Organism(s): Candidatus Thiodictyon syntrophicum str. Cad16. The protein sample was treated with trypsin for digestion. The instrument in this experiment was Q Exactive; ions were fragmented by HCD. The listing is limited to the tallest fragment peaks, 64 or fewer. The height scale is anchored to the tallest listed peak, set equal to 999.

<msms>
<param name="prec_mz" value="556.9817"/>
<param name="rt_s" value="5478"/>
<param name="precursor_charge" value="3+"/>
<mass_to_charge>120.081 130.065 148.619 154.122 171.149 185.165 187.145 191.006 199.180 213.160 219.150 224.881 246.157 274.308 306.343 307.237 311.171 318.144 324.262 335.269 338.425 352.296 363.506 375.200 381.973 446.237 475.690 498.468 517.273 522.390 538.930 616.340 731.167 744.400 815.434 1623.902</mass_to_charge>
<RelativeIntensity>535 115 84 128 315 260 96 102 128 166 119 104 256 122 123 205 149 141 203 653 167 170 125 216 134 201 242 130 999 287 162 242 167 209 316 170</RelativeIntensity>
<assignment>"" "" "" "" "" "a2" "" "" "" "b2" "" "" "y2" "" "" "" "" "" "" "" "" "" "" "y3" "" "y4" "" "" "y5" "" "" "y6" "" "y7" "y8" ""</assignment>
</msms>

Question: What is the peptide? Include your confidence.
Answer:
1. VLGSVDAIVAQVAAEAR - 0.99

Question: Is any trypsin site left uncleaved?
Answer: The peptide contains none.

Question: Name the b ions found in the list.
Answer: b2.

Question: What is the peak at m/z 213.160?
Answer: That's b2 at m/z 213.160, in other words the first 2 residues (VL), charge 1+.